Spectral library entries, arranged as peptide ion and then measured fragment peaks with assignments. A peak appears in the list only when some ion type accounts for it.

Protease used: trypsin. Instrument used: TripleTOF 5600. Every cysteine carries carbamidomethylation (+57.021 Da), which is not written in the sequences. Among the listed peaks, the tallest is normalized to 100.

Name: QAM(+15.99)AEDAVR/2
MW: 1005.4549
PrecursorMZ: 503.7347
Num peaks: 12
175.118 32 y1
183.077 23 b2-NH3
330.111 87 b3-NH3
345.226 55 y3
460.244 41 y4
571.282 18 y5-H2O
589.295 61 y5
642.323 27 y6-H2O
645.231 9 b6-NH3
660.328 64 y6
807.380 18 y7
1006.468 100 precursor
Assignment confidence: 99%

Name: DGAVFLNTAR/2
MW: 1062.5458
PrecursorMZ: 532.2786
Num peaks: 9
173.055 100 b2
216.098 38 a3
244.096 78 b3
343.168 35 b4
444.225 21 y4-NH3
461.241 30 y4
574.326 94 y5
721.398 65 y6
820.461 50 y7
Assignment confidence: 99%

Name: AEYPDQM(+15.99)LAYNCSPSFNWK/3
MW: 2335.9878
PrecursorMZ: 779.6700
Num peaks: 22
136.074 58 imm(Y)
201.086 34 b2
278.113 20 YN internal
333.192 36 y2
341.146 23 PDQ internal
364.148 50 b3
447.236 29 y3
488.183 29 PDQM(+15.99) internal
681.337 29 y5
704.289 21 b6
851.308 35 b7
865.421 100 y7
1025.457 54 y8
1035.453 46 b9
1139.498 37 y9
1198.506 29 b10
1285.518 22 y10-NH3
1302.564 25 y10
1312.550 26 b11
1373.576 22 y11
1559.621 21 b13
1973.888 58 y16
Assignment confidence: 99%

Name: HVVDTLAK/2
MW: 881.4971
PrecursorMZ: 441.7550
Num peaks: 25
110.069 88 imm(H)
129.101 24 y1-H2O
130.084 31 y1-NH3
147.111 25 y1
200.138 9 y2-H2O
209.138 100 a2
215.103 10 VD internal
218.149 22 y2
237.133 64 b2
286.177 6 TLA internal
298.140 15 VDT-H2O internal
316.149 9 VDT internal
318.192 31 b3-H2O
336.204 15 b3
401.201 7 DTLA internal
432.284 17 y4
451.230 27 b4
534.275 13 b5-H2O
547.315 11 y5
552.285 17 b5
646.372 66 y6
647.339 9 b6-H2O
665.362 13 b6
736.404 14 b7
745.450 31 y7
Assignment confidence: 99%

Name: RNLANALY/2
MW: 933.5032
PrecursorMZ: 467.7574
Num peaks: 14
182.083 24 y1
254.120 10 b2-NH3
271.148 12 b2
295.164 14 y2
320.680 20 b6 2+
356.244 8 a3
367.204 16 b3-NH3
384.237 16 b3
438.247 8 b4-NH3
455.276 20 b4
552.282 24 b5-NH3
569.315 100 b5
640.353 96 b6
753.444 60 b7
Assignment confidence: 99%